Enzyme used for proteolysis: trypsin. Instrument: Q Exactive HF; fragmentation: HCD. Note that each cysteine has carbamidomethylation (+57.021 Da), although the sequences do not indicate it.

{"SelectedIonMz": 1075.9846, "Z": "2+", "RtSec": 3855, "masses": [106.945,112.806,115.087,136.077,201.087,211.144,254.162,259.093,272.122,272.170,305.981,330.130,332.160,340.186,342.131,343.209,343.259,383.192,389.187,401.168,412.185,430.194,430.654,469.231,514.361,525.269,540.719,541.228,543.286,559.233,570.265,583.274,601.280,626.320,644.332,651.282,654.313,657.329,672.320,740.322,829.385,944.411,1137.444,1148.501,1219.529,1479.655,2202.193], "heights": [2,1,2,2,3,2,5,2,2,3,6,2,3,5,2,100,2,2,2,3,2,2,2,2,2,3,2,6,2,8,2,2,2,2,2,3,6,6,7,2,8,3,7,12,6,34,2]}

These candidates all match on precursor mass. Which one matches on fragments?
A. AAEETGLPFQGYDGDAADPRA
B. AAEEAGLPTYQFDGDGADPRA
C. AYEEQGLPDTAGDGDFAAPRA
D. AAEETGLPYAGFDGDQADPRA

(D)
The b and y ion matches total 7 for A, 4 for B, 1 for C and 12 for D.

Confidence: near certain
Peak identities:
y3+ 343.209
y14+ 1479.655
y11+ 1148.501
b6+ 559.233
y8+ 829.385
b7+ 672.320
y12+ 1219.529
b7-H2O+ 654.313
y6+ 657.329
b6-H2O+ 541.228
internal-PR 254.162
y9+ 944.411
internal-AE 201.087
internal-PYAGFD 651.282
b4+ 401.168
internal-PYA 332.160
internal-AEE 330.130
b3+ 272.122
internal-QADP 412.185
a2+ 115.087
y14++ 740.322
internal-EE 259.093
immonium Y 136.077
internal-LP 211.144